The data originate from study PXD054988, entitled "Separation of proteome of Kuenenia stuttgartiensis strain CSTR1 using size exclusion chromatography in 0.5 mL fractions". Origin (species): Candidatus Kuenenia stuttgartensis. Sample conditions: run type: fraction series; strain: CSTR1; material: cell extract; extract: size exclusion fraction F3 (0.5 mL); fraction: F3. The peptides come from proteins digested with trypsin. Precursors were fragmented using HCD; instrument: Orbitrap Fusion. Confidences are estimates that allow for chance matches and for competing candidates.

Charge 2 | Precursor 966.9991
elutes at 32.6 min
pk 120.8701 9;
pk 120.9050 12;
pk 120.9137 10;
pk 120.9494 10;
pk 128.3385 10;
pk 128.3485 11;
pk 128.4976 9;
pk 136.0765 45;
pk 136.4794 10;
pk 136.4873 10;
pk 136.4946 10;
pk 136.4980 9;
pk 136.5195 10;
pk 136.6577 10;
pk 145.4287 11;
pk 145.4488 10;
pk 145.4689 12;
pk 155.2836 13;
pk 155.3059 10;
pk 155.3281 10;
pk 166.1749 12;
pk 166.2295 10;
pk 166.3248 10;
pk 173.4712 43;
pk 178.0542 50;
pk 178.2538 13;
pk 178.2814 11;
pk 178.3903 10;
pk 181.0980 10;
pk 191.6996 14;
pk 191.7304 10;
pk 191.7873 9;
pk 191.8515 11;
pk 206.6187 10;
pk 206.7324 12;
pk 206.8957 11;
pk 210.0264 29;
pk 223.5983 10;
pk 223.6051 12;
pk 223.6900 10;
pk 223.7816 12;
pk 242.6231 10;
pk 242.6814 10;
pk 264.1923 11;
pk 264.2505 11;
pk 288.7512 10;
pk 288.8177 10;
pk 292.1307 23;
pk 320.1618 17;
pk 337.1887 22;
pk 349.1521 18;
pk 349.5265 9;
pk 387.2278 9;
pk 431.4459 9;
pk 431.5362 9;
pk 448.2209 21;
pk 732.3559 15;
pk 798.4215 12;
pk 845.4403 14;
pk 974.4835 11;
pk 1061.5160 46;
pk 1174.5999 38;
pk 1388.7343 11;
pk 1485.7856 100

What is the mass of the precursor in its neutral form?
The value is 1931.984 Da, the product of (m/z − 1.00728) and 2.

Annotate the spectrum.
136.0765 is imm Y; 320.1618 is b3; 349.1521 is int GYQ; 448.2209 is b4; 732.3559 is y6; 798.4215 is y14-H2O^2; 845.4403 is y7; 974.4835 is y8; 1061.5160 is y9; 1174.5999 is y10; 1388.7343 is y12; 1485.7856 is y13

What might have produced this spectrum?
VGYQPTLLSELAEVEER
Estimated confidence: 0.99